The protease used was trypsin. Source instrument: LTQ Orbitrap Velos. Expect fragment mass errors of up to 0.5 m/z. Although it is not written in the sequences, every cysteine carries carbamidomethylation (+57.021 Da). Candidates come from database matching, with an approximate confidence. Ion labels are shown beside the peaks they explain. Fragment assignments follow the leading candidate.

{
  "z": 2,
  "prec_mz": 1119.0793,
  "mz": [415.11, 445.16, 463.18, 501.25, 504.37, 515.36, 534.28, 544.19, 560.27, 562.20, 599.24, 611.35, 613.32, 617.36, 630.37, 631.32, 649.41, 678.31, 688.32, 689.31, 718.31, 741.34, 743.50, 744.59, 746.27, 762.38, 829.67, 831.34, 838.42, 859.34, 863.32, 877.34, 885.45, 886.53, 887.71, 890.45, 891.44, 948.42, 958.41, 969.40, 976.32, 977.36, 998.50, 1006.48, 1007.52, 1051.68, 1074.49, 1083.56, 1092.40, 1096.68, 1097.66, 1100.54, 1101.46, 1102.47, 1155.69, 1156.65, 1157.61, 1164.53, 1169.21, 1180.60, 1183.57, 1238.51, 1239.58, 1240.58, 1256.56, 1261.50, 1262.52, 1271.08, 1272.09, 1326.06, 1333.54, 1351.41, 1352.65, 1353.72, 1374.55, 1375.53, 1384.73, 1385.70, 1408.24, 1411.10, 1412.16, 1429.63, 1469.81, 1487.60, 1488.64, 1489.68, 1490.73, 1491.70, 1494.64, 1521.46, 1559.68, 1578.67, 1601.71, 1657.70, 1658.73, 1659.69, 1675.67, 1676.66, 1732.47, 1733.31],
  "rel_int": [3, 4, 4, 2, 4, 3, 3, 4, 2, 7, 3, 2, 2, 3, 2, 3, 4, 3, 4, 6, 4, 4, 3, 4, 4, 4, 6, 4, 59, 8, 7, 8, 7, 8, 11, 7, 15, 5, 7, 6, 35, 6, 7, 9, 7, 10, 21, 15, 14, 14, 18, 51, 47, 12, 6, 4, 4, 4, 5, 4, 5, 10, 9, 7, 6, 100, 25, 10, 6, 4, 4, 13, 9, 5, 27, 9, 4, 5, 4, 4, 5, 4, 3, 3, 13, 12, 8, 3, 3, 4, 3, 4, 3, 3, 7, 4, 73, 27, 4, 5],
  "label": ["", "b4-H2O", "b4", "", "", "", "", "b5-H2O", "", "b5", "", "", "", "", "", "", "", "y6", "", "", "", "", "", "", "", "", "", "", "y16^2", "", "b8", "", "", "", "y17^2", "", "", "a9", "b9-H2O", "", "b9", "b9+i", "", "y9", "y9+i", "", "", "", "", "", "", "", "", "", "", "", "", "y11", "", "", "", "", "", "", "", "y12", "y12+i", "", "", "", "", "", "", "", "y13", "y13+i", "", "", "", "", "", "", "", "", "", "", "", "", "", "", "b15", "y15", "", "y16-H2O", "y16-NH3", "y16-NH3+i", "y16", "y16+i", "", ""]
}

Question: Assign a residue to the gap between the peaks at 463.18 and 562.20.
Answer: The peaks are 99.02 apart, matching valine (V) with residue mass 99.07.

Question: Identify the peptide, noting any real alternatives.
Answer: TFVDVPGFLPGTAQEYGGIIR 0.99